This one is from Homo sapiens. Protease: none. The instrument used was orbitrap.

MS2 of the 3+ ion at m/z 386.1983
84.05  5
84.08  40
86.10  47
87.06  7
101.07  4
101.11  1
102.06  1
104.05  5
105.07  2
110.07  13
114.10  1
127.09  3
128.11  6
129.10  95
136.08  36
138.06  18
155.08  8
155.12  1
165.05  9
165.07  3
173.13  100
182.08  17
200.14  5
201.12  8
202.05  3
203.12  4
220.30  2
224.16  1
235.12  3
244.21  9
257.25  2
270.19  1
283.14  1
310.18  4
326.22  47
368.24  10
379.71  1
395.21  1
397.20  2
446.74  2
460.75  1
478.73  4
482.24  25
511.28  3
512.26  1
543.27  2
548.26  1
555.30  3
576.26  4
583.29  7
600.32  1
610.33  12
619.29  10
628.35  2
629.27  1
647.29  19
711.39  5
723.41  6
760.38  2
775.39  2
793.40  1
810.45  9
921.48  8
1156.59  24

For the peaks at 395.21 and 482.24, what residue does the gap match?
The two peaks differ by 87.03; this matches serine (S), residue mass 87.03.

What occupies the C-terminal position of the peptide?
Tyrosine (Y).

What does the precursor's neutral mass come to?
1155.573 Da, the result of (m/z minus 1.00728) times 3.

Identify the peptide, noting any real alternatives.
AM[+15.9949]QSLKSRGY (0.99)

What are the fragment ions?
84.05	imm. Q-17
84.08	imm. K-17
86.10	imm. L/I
101.07	imm. Q
101.11	imm. K
104.05	imm. M
136.08	imm. Y
155.08	b2-64
182.08	y1
395.21	y3
460.75	y8-18^2
482.24	y4
511.28	y9-64^2
543.27	y9^2
610.33	y5
723.41	y6
810.45	y7
921.48	y8-17